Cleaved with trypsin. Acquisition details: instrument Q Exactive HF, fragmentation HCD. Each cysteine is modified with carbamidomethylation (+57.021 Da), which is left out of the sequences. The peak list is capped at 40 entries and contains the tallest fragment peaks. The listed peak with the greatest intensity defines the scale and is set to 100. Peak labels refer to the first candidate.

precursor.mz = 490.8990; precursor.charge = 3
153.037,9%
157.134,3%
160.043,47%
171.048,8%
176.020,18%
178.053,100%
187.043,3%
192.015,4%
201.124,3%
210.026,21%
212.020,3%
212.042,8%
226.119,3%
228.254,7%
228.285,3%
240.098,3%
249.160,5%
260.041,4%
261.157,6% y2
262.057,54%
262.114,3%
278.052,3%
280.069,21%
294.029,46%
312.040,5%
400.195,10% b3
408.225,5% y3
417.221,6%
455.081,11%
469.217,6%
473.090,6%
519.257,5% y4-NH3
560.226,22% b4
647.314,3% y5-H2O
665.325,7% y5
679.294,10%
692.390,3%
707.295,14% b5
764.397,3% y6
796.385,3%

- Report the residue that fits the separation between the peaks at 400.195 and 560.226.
  Gap of 160.031 observed, consistent with residue mass 160.031 for cysteine (C) with carbamidomethylation.

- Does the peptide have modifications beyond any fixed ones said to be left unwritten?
  No, nothing to report.

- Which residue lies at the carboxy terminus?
  Lysine, K.

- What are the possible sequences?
  RQDCFVEQFNK
Estimated confidence: very high, 99%

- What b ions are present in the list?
  b3, b4 and b5.